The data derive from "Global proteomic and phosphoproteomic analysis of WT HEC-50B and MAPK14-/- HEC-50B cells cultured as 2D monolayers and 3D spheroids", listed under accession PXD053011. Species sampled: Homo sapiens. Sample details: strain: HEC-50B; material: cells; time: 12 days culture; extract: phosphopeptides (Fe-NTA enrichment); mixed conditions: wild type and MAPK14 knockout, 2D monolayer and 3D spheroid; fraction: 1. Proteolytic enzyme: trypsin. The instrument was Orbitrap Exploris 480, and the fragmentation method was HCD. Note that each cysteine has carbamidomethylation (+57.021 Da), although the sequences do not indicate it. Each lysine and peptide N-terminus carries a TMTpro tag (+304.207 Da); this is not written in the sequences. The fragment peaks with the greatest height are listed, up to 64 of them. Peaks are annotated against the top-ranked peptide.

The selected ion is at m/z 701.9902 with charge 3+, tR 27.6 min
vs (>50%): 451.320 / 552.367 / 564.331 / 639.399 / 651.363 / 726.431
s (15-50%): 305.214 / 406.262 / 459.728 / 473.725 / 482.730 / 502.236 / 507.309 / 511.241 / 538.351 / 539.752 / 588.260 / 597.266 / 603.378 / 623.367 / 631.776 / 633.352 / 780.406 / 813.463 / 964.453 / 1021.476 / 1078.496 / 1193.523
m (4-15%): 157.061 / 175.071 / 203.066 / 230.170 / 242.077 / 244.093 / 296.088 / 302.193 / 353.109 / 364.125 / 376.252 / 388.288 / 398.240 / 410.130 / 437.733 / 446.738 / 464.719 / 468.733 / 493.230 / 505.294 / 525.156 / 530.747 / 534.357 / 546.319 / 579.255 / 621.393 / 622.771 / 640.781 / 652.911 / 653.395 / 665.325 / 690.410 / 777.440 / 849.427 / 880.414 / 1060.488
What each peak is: 451.320: y1, 552.367: y2, 639.399: y3, 726.431: y4, 813.463: y5, 406.262: b1, 507.309: b2, 564.331: b3, 651.363: b4, 780.406: b5, 534.357: y2-18, 621.393: y3-18, 546.319: b3-18, 633.352: b4-18, 849.427: b6-98, 964.453: b7-98, 1021.476: b8-98, 1078.496: b9-98, 1193.523: b10-98, 623.367: a4, 157.061: SS-18 internal, 175.071: SS internal, 203.066: DS internal, 305.214: cleaved tag
Top candidate: TTGSES[+79.9663]DGGDSSSTK
Est. probability: 99%
Modifications: phosphorylation on S6
Formula: C68[13C]14H137N18[15N]4O39P
Matched intensity: 61%
Backbone bonds with an ion: 10 of 14
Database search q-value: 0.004
Peptide ends: one end was not made by the enzyme
Residues whose order the peaks leave open: S6-D10